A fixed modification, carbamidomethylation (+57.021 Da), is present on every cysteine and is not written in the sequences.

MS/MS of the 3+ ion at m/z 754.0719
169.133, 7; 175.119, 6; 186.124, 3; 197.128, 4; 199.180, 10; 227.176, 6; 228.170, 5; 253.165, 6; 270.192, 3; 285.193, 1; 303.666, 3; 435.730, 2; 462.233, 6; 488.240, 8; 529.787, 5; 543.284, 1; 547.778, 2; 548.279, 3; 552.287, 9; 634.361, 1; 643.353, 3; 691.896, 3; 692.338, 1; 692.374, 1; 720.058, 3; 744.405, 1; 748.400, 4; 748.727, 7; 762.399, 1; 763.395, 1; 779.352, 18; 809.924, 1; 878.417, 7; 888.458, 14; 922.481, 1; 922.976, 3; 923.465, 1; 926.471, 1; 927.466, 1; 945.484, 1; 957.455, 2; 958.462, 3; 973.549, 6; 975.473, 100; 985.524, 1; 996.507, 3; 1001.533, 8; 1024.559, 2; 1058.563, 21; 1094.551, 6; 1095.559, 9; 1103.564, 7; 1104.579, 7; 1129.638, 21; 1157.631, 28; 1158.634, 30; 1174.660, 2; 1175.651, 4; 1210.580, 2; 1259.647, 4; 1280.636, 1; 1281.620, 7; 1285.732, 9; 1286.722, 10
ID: IRFPETSGIGVKPVSTEGTER (0.99)
Chemical formula: C98H162N28O33; Calculated monoisotopic mass: 2259.1859 Da; Neutral mass: 2259.194 Da
Annotation: 175.119: y1; 462.233: y4; 779.352: y7; 878.417: y8; 975.473: y9; 488.240: y9^2+; 1103.564: y10; 552.287: y10^2+; 1259.647: y12; 922.481: y18^2+; 270.192: b2; 643.353: b5; 744.405: b6; 888.458: b8; 1001.533: b9; 1058.563: b10; 529.787: b10^2+; 1157.631: b11; 1285.732: b12; 691.896: b13^2+; 957.455: y9-18; 958.462: y9-17; 543.284: y10-18^2+; 253.165: b2-17; 435.730: b8-18^2+; 634.361: b12-18^2+; 973.549: a9; 1129.638: a11; 748.400: parent-17^3+; 169.133: int. PV-28; 197.128: int. PV; 228.170: int. VK; 285.193: int. GVK; 1158.634: b11 isotope

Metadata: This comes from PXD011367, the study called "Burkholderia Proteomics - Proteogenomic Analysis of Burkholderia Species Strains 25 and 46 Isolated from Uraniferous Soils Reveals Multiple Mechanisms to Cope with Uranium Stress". The sample was taken from Burkholderia sp. H5.7(2011). Sample details: strain: SRS-46; genome: SAMN08567954; material: cells; treatment: uranyl nitrate; dose: 1000 µM uranium; time: 1 day; medium: 4 M medium with 0.04% yeast extract. Proteins were cut into peptides with trypsin. Instrument for these spectra: Q Exactive.